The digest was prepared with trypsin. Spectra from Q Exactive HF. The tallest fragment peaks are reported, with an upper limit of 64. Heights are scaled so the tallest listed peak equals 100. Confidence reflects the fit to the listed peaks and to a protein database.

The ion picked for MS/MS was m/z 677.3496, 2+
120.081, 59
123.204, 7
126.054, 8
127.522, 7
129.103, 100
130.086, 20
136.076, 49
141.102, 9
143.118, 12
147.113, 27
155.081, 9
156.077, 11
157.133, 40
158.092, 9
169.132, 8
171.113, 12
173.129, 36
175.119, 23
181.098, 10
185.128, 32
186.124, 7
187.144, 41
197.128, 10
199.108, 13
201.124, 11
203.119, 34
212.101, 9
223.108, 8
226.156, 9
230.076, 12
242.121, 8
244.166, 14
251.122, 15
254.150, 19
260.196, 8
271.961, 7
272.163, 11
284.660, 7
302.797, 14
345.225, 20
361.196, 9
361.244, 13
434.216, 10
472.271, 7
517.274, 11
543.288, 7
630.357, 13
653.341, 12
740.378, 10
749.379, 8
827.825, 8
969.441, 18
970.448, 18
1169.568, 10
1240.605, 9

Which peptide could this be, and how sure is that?
IASLNDSYETLK
Confidence in the match: very strong
Other candidates: none in contention

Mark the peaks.
129.103 [y1-H2O]; 136.076 [imm Y]; 157.133 [a2]; 185.128 [b2]; 147.113 [y1]; 130.086 [y1-NH3]; 254.150 [b3-H2O]; 970.448 [y8 iso1]; 969.441 [y8]; 244.166 [a3]; 361.244 [y3]; 653.341 [y5]; 272.163 [b3]; 740.378 [y6]; 1169.568 [y10]; 1240.605 [y11]; 260.196 [y2]; 472.271 [y4-H2O]

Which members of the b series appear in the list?
b2 and b3.

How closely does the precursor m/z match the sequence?
Theoretical m/z = 677.3485, thus error = +1.7 ppm.

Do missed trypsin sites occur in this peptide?
No missed sites.